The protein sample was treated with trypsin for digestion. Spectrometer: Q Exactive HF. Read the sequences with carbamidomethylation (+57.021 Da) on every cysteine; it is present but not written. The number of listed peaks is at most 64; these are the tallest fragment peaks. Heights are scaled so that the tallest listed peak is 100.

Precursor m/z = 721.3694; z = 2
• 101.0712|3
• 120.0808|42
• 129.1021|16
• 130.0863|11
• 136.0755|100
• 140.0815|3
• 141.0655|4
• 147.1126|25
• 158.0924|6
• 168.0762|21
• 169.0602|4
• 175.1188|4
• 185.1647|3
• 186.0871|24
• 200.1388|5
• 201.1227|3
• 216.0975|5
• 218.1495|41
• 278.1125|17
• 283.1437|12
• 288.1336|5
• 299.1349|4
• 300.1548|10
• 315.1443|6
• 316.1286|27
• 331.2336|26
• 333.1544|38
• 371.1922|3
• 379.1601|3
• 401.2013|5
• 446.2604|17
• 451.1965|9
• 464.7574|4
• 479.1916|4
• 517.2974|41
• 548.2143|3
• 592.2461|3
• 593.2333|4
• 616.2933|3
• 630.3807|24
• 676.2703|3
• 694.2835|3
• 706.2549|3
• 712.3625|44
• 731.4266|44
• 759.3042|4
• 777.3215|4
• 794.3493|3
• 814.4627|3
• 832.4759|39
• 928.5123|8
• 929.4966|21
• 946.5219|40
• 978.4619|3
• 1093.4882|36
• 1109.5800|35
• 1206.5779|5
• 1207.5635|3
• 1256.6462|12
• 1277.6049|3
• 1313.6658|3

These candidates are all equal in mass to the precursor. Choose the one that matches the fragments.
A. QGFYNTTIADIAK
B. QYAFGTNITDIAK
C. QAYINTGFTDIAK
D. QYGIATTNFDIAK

A
b and y ion matches: 14 for A, 5 for B, 5 for C and 5 for D.

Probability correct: 99%
Fragment matches:
147.1126,y1
218.1495,y2
331.2336,y3
446.2604,y4
517.2974,y5
630.3807,y6
731.4266,y7
832.4759,y8
946.5219,y9
1109.5800,y10
1256.6462,y11
1313.6658,y12
186.0871,b2
333.1544,b3
129.1021,y1-H2O
130.0863,y1-NH3
200.1388,y2-H2O
201.1227,y2-NH3
814.4627,y8-H2O
928.5123,y9-H2O
929.4966,y9-NH3
464.7574,y9-H2O^2
168.0762,b2-H2O
169.0602,b2-NH3
315.1443,b3-H2O
316.1286,b3-NH3
479.1916,b4-NH3
592.2461,b5-H2O
593.2333,b5-NH3
694.2835,b6-NH3
794.3493,b7-H2O
978.4619,b9-H2O
1093.4882,b10-H2O
1206.5779,b11-H2O
1207.5635,b11-NH3
1277.6049,b12-H2O
101.0712,a1
158.0924,a2
712.3625,precursor-H2O^2
216.0975,int NT
278.1125,int YN
300.1548,int IAD
371.1922,int ADIA
379.1601,int YNT
401.2013,int TIAD
120.0808,imm F
136.0755,imm Y